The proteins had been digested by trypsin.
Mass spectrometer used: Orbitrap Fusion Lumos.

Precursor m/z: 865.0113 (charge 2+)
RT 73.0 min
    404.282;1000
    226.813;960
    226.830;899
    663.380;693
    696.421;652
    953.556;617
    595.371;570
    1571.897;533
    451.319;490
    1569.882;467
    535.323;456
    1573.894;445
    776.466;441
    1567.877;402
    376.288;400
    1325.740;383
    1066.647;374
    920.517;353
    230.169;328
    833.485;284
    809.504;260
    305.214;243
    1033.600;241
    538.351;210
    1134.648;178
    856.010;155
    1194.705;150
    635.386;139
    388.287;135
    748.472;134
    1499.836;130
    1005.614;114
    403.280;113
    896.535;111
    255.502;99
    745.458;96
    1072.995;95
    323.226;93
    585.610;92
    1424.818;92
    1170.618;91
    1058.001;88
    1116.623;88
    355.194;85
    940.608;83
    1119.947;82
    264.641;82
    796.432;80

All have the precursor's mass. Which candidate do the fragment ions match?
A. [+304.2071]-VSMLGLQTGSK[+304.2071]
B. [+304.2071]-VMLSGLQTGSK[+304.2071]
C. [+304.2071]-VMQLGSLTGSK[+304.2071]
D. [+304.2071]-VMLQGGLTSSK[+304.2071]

Option C. Matched b and y fragment ions: 9 for A, 11 for B, 18 for C and 11 for D.

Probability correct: 0.99
Fragment matches: {"305.21": "whole tag", "376.29": "a1+", "404.28": "b1+", "451.32": "y1+", "535.32": "b2+", "538.35": "y2+", "595.37": "y3+", "635.39": "a3+", "663.38": "b3+", "696.42": "y4+", "748.47": "a4+", "776.47": "b4+", "809.50": "y5+", "833.49": "b5+", "856.01": "prec-H2O++", "896.54": "y6+", "920.52": "b6+", "953.56": "y7+", "1005.61": "a7+", "1033.60": "b7+", "1066.65": "y8+", "1134.65": "b8+", "1194.71": "y9+", "1325.74": "y10+"}